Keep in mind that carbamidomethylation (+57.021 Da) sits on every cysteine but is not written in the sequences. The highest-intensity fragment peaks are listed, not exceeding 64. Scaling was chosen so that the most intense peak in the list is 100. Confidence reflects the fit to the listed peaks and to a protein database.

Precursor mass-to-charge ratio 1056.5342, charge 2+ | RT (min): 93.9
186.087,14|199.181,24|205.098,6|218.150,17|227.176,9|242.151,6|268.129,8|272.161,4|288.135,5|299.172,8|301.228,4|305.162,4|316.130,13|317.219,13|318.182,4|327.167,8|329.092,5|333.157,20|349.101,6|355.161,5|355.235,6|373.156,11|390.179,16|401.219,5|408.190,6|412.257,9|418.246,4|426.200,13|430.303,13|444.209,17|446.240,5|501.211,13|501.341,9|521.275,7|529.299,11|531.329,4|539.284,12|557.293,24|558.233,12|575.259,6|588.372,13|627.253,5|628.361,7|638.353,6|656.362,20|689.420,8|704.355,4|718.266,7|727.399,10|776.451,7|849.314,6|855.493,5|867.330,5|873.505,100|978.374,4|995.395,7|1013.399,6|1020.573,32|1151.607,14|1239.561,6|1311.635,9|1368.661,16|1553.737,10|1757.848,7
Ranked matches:
1) IIQGFGQGCMFPSTSALVAK | 50%
2) LIQGFGQGCMFPSTSALVAK | 50%
Observed mass: 2111.054 Da
Interpreted peaks (first sequence):
186.087 internal-QG
199.181 a2
205.098 internal-GF
218.150 y2
227.176 b2
242.151 internal-IQ
272.161 internal-SAL
299.172 internal-IQG
317.219 y3
333.157 internal-QGF
349.101 internal-GCM
355.235 b3
390.179 internal-QGFG
412.257 b4
430.303 y4
444.209 internal-PSTSA
446.240 internal-IQGF
501.341 y5
557.293 internal-PSTSAL
588.372 y6
689.420 y7
776.451 y8
855.493 y9-H2O
873.505 y9
1020.573 y10
1151.607 y11
1239.561 b11
1311.635 y12
1368.661 y13
1553.737 y15
1757.848 y17

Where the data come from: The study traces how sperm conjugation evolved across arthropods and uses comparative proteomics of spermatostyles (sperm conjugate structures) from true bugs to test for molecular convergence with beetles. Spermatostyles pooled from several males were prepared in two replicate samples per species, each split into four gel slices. Sample details: organism: Cuerna striata; material: spermatostyles (pooled from several males); extract: SDS-PAGE gel slice, in-gel tryptic digest; fraction: gel slice 3. The enzyme used for digestion was trypsin. Mass spectrometer: Orbitrap Fusion Lumos.